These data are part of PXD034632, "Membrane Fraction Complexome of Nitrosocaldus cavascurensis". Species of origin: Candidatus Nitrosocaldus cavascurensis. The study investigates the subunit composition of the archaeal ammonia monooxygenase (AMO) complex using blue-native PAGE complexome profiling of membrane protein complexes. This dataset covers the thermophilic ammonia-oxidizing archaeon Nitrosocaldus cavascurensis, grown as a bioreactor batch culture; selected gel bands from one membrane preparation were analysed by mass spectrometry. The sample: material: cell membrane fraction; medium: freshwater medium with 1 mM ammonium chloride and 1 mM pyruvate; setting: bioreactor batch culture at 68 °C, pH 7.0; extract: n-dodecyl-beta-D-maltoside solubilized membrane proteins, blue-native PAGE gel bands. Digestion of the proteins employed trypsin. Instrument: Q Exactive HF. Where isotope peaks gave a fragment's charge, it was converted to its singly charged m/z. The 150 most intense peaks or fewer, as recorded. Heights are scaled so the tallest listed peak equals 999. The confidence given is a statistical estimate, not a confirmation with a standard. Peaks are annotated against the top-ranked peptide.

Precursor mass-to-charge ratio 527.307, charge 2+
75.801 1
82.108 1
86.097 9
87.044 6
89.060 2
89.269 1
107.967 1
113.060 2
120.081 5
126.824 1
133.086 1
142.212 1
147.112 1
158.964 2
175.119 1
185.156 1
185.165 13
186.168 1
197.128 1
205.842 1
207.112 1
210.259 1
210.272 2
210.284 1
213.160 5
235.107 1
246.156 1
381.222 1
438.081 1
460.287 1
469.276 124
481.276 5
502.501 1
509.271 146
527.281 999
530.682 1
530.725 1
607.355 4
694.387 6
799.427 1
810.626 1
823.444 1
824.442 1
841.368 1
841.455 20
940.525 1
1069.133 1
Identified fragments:
175.119	y1
246.156	y2
460.287	y4
607.355	y5
694.387	y6
841.455	y7
940.525	y8
213.160	b2
823.444	y7-H2O
824.442	y7-NH3
185.165	a2
86.097	imm. L/I
120.081	imm. F
186.168	a2 isotope
Candidate: LVFSFTLAR (90%)
Formula: C51H80N12O12
Share of listed intensity explained: 5%
Backbone bonds with an ion: 7 of 8
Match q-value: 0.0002
Organism: Candidatus Nitrosocaldus